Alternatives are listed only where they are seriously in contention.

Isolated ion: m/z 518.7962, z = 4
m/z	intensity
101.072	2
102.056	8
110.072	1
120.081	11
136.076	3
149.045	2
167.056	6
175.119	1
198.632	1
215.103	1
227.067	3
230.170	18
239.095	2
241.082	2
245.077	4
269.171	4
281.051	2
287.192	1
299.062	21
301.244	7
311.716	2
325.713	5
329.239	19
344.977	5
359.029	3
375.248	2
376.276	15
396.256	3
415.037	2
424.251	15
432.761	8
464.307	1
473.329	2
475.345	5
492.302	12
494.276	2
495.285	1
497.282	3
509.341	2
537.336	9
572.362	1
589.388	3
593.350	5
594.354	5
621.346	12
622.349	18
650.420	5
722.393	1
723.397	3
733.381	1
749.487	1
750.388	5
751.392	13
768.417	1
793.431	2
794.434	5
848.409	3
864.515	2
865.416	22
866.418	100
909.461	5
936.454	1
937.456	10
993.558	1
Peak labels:
- 230.170: tag ion
- 424.251: b2+
- 376.276: y1+
- 120.081: immonium F
- 537.336: b3+
- 102.056: immonium E
- 432.761: b6++
- 325.713: b4++
- 650.420: b4+
- 475.345: y2+
- 269.171: b3++
- 589.388: y3+
- 497.282: b7++
- 396.256: a2+
- 864.515: b6+
- 101.072: immonium Q
- 509.341: a3+
- 375.248: b5++
- 768.417: y11++
- 733.381: b11-H2O++
- 110.072: immonium H
- 993.558: b7+
- 287.192: b1+
- 749.487: b5+
- 572.362: y3-NH3+
Peptide: [TMT6plex]-GHILVDEFQNTNVK[TMT6plex]
Probability: 0.99
Molecular formula: C87[13C]8H152N22[15N]2O27
Precursor error: +4.3 ppm
Share of listed intensity explained: 29%
Protein: Glutathione reductase, mitochondrial (Gsr, P47791)
Location: 333-346
Species: Mus musculus
Neutral mass: 2071.156 Da

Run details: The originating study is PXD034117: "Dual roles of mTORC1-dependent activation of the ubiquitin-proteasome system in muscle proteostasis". This one is from Mus musculus. Sample conditions: material: skeletal muscle. Digestion protease: trypsin. Measurements were performed with Q Exactive HF as the instrument.